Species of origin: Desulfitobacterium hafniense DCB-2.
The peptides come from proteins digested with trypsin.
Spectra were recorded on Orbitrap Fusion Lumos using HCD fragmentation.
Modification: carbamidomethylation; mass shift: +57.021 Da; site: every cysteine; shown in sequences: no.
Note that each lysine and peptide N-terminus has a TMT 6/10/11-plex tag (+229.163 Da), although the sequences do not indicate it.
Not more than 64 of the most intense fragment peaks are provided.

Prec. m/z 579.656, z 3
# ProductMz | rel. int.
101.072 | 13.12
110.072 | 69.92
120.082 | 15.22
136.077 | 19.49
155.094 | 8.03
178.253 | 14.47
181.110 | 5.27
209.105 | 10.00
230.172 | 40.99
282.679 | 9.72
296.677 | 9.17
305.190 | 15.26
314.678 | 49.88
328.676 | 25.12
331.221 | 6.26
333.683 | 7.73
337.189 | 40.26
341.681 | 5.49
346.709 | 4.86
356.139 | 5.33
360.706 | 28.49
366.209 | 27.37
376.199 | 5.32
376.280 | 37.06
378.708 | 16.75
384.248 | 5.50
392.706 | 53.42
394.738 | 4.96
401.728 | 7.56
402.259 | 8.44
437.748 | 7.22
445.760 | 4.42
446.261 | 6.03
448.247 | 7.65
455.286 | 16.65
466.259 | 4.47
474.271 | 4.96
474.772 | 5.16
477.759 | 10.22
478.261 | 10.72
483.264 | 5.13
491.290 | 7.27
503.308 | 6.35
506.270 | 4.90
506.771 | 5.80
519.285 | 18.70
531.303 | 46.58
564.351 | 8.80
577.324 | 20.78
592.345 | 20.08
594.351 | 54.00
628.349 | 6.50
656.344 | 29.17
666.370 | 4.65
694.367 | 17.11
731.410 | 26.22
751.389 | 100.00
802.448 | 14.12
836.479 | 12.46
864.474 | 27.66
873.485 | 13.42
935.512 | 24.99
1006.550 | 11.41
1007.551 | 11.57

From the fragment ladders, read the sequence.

Charge 3+ and m/z 579.656 put the neutral mass of the precursor at 1735.946 Da.

Series: y; read from: C-terminus; start: water plus a proton (19.018):
y1 376.280: +357.262 = K(+229.16)
y? 594.351: +218.071 = a gap (could be A + M(+15.99), or M + S, in either order)
y? 731.410: +137.059 = H
y? 802.448: +71.038 = A
y? 873.485: +71.037 = A
From: last y ion; to: whole peptide (MH+); difference: 863.47 = a stretch of undetermined residues

Here is the b series, read from the N-terminus and starting from a proton (1.007):
b1 331.221: +330.214 = T with the terminal +229.16
b2 402.259: +71.038 = A
b3 531.303: +129.044 = E
b4 694.367: +163.064 = Y
b5 751.389: +57.022 = G
b6 864.474: +113.085 = L/I
b7 935.512: +71.038 = A
b8 1006.550: +71.038 = A
Subtract the last b ion from the whole peptide (MH+, less water): 712.39 = a stretch of undetermined residues

Together the steps give TAEYGLAAH[218.071 Da]K, with each open stretch written as its mass. Mass does not tell L from I, so L stands for either.

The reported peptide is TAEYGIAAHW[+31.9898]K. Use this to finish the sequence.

The gap of 218.071 is W[+31.9898], calculated 218.069.
Its calculated mass is 1735.930 Da, and the precursor gives 1735.946.

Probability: 90%
Assignments: y1 (376.280), y2 (594.351), y3 (731.410), y3 2+ (366.209), y4 (802.448), y4 2+ (401.728), y5 (873.485), b1 (331.221), b2 (402.259), b3 (531.303), b4 (694.367), b5 (751.389), b6 (864.474), b7 (935.512), b8 (1006.550), y2-NH3 (577.324), b2-H2O (384.248), a3 (503.308), a4 (666.370), a6 (836.479), int(AH-CO) (181.110), int(AH) (209.105), int(HW[+31.9898]) (356.139), imm. H (110.072), imm. Y (136.077), tag ion (230.172), b8 isotope (1007.551)